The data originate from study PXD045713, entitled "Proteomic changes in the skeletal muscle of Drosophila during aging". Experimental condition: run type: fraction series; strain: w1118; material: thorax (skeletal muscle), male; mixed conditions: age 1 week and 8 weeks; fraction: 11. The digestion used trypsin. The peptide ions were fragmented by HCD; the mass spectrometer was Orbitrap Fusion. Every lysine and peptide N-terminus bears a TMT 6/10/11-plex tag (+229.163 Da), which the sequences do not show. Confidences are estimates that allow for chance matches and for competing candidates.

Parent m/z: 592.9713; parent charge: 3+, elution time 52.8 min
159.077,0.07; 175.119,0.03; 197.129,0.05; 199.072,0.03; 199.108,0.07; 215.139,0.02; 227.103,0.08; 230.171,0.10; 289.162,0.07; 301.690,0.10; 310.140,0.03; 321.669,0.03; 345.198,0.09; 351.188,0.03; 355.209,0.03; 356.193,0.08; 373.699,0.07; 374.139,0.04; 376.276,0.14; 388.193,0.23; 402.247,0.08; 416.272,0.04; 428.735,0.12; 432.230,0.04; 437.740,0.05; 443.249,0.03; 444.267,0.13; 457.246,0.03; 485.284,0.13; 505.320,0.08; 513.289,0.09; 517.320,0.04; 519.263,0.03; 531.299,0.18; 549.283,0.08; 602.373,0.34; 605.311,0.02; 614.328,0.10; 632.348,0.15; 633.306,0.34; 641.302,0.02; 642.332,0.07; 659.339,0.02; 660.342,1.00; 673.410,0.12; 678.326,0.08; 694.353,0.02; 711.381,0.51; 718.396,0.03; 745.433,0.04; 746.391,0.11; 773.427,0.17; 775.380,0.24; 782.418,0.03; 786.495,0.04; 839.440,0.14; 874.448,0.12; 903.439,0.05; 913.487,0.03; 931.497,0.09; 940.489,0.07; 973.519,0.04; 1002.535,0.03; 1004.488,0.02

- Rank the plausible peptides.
  1. DVSEITGAPEM[Oxidation]LGGR | 99%

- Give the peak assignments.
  {"660.342": "b4", "711.381": "y7-CH4SO", "775.380": "y7", "388.193": "y7++", "531.299": "b3", "773.427": "b5", "632.348": "a4", "839.440": "y9-CH4SO", "485.284": "y5-CH4SO", "444.267": "b2", "614.328": "y6-CH4SO", "230.171": "intact tag", "513.289": "b3-H2O", "931.497": "b7", "345.198": "b1", "549.283": "y5", "227.103": "internal PE", "402.247": "y4", "356.193": "y7-CH4SO++", "678.326": "y6", "642.332": "b4-H2O", "199.108": "internal PE-CO", "159.077": "internal TG", "289.162": "y3", "940.489": "y10-CH4SO", "903.439": "y9", "197.129": "internal IT-H2O", "374.139": "internal PEM[Oxidation]", "745.433": "a5", "416.272": "a2", "782.418": "y8-CH4SO", "175.119": "y1", "1002.535": "b8", "913.487": "b7-H2O", "1004.488": "y10", "215.139": "internal IT"}

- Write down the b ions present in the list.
  b1, b2, b3, b4, b5, b7 and b8.

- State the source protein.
  Bifunctional purine biosynthesis protein ATIC (BEST:GH11240, Q9VC18), residues 50 to 64.

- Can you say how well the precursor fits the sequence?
  The deviation from the calculated m/z of 592.9715 is -0.3 ppm.

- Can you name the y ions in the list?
  y1, y3, y4, y5, y6, y7, y9 and y10.